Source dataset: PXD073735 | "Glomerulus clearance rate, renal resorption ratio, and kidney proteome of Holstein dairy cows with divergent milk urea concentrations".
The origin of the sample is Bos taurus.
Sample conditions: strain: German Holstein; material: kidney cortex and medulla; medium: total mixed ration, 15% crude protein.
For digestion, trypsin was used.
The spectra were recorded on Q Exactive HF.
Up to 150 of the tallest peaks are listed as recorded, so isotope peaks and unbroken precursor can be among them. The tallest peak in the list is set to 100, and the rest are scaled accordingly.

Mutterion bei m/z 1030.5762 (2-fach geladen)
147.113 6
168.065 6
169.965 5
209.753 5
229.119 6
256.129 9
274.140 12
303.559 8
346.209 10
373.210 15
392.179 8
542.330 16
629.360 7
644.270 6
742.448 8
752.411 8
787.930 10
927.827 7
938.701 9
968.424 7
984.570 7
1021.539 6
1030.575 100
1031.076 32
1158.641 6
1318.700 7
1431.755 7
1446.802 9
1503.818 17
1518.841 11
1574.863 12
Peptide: SSVVLAGPEHVELLSPVAQK
Confidence in the match: 99%
Modified residues: none
Explained intensity: 76%
Bonds covered: 11 of 19
From protein: Malonate--CoA ligase ACSF3, mitochondrial (ACSF3, Q58DN7)
Taxon: Bos taurus
Observed mass: 2059.138 Da
Assignments: 147.11 y1 | 229.12 int(VE) | 256.13 b3-H2O | 274.14 b3 | 346.21 y3 | 373.21 b4 | 542.33 y5 | 629.36 y6 | 742.45 y7 | 752.41 y14++ | 787.93 y15++ | 984.57 y9 | 1030.58 precursor++ | 1031.08 precursor++ isotope | 1318.70 b13 | 1446.80 y13 | 1503.82 y14 | 1574.86 y15